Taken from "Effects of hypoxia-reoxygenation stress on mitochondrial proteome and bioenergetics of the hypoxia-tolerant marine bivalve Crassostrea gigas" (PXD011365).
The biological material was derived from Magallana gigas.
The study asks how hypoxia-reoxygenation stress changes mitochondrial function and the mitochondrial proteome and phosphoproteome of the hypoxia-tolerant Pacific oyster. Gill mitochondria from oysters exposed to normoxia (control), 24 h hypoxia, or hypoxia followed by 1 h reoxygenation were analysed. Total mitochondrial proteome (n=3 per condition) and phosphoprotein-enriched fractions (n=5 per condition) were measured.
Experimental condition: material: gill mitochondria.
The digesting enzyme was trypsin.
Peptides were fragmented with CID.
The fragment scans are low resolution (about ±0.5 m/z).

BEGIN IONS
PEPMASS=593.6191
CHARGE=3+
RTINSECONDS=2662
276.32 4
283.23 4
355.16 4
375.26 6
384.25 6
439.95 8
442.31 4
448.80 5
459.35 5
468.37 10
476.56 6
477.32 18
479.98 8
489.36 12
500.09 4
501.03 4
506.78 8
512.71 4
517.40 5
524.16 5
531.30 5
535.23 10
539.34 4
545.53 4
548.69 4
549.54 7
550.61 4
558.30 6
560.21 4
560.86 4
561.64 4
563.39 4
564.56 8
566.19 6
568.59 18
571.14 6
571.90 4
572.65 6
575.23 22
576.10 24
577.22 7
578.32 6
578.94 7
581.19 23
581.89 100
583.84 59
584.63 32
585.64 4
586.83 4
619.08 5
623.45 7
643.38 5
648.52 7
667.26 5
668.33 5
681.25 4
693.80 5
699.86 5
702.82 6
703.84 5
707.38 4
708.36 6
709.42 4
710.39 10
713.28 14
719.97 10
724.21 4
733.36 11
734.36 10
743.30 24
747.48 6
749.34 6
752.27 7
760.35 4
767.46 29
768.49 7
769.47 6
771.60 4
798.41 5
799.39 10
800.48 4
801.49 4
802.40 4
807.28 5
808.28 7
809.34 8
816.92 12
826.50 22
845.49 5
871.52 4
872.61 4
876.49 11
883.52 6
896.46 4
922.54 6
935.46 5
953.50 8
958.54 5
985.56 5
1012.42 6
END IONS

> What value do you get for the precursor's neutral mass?
From (m/z − 1.00728) × 3 we get 1777.835 Da.

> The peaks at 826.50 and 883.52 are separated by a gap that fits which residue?
Observed 57.02, residue mass 57.02, matched to glycine (G).

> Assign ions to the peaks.
y3 (375.26), y8-H2O(2+) (439.95), y9-H2O(2+) (468.37), y9(2+) (477.32), b9(2+) (506.78), b10(2+) (535.23), y5 (623.45), y6 (710.39), b6 or y13(2+) (713.28), b14-H2O(2+) (743.30), y7 (767.46), y7 M+1 (768.49), b7-NH3 (809.34), b15(2+) or y15-H2O(2+) (816.92), b7 (826.50), b8 (883.52), y8 (896.46), y9 (953.50)

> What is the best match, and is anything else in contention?
QLLNEDIGEGSM(+15.99)TVEK
Match confidence: 99%

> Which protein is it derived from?
Transgelin (A0A8W8LEQ3), residues 53 to 68 (other genes whose proteins hold it: 5).

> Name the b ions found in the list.
b7, b8, b9 and b10.